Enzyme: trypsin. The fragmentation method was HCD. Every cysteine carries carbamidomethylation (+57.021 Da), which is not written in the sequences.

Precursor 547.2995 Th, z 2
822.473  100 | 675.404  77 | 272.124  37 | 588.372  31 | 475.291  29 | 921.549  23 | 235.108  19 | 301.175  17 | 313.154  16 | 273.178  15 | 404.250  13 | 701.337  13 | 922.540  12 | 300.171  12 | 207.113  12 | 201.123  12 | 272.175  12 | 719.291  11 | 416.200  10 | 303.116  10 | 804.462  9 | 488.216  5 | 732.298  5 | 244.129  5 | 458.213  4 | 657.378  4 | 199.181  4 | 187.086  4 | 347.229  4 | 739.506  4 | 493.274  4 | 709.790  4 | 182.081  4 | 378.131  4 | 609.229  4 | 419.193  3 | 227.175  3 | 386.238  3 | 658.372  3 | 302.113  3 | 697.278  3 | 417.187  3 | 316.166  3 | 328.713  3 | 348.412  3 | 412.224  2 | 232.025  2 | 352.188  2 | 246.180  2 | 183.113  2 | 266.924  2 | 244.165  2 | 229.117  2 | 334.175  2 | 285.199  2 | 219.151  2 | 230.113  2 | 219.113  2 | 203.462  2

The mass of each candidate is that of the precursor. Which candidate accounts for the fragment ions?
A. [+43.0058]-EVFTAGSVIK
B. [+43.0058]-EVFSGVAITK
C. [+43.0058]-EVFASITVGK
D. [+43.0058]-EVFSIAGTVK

Selected: D, [+43.0058]-EVFSIAGTVK.

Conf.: almost certain, 99%
Fragment assignments: 822.473: y8; 675.404: y7; 272.124: b2; 588.372: y6; 475.291: y5; 921.549: y9; 235.108: internal FS; 404.250: y4; 207.113: internal FS-28; 201.123: internal SI; 804.462: y8-18; 488.216: b4-18; 244.129: a2; 347.229: y3; 419.193: b3; 386.238: y4-18; 658.372: y7-17; 316.166: internal VFS-18; 246.180: y2; 183.113: internal SI-18; 334.175: internal VFS; 230.113: internal AGT